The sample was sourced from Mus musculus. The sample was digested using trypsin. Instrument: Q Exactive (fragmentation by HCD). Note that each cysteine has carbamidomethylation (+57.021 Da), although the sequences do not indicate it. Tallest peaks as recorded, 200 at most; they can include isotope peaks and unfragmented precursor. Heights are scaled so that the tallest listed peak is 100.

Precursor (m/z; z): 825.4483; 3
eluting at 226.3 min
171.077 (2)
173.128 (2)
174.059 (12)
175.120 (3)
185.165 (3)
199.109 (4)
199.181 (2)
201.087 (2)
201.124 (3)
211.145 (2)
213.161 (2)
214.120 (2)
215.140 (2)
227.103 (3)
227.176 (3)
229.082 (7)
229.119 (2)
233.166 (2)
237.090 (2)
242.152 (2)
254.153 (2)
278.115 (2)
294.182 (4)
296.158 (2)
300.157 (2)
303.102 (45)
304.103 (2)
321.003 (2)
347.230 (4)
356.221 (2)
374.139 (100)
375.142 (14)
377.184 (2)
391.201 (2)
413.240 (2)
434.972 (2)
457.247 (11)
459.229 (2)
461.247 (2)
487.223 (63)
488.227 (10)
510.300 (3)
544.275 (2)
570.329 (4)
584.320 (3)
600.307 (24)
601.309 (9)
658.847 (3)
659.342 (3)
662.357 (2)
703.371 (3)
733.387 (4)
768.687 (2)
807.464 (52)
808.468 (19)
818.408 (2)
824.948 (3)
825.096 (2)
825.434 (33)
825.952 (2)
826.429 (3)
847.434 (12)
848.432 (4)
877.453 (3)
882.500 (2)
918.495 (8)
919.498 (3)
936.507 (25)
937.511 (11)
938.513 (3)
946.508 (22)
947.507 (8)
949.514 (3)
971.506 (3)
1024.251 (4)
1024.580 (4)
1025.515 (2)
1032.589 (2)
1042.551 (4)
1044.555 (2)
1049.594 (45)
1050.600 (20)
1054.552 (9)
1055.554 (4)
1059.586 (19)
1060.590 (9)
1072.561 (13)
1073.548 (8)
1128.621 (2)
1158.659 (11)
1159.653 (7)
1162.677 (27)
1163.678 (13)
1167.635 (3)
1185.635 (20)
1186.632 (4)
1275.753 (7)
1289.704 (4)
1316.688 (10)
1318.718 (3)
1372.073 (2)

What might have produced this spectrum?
{"KLISELDDGTLMVLVNYIYFK": "99%"}

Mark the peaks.
294.182 y2 | 377.184 int VNY | 391.201 int NYI | 457.247 y3 | 570.329 y4 | 584.320 b11-H2O++ | 658.847 b12++ | 733.387 y5 | 847.434 y6 | 848.432 y6 isotope | 946.508 y7 | 947.507 y7 isotope | 971.506 b9 | 1042.551 y8-NH3 | 1044.555 a10 | 1054.552 b10-H2O | 1055.554 b10-H2O isotope | 1059.586 y8 | 1060.590 y8 isotope | 1072.561 b10 | 1158.659 y9 | 1159.653 y9 isotope | 1167.635 b11-H2O | 1185.635 b11 | 1186.632 b11 isotope | 1289.704 y10 | 1316.688 b12